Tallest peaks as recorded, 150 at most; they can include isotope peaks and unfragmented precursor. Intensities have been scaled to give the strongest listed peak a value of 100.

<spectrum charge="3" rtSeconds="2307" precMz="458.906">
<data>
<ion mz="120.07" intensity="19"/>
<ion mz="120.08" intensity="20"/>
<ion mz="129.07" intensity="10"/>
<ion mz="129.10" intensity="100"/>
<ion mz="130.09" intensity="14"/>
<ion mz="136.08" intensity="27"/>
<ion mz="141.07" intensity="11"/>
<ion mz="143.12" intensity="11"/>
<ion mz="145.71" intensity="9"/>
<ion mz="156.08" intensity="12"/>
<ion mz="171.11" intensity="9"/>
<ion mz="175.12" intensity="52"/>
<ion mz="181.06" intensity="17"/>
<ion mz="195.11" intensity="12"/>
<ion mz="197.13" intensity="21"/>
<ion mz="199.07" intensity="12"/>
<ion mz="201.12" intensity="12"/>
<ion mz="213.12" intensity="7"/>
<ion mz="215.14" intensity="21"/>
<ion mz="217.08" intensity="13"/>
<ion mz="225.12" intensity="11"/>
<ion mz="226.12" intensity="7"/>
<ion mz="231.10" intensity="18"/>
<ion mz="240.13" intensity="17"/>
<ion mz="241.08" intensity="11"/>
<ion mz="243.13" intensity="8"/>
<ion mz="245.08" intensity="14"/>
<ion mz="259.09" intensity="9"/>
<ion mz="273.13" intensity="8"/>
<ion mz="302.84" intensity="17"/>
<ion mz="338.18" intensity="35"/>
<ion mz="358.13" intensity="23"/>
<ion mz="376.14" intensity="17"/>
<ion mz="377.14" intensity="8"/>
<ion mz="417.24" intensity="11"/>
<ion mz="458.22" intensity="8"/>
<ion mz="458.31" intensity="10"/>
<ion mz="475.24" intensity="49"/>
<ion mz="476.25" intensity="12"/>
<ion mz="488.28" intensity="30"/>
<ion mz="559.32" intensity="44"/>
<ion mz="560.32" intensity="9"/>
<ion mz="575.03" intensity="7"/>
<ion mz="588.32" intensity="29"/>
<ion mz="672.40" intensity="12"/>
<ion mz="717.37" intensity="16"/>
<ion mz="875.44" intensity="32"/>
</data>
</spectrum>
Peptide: KEELGTELHYR (0.99)
Elemental formula: C60H95N17O20 | Bonds covered: 6 of 10 | Measured neutral mass: 1373.696 Da | Order taken from the database: K1-L4, G5-T6
Peak identities: 136.08 imm. Y, 175.12 y1, 240.13 b2-H2O, 338.18 y2, 475.24 y3, 588.32 y4, 717.37 y5, 875.44 y7

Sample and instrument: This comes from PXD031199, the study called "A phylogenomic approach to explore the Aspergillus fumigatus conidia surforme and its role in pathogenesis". Experimental condition: material: conidial surface peptides (trypsin shaving); medium: potato dextrose agar. The enzyme used for digestion was trypsin. Spectrometer: Q Exactive HF.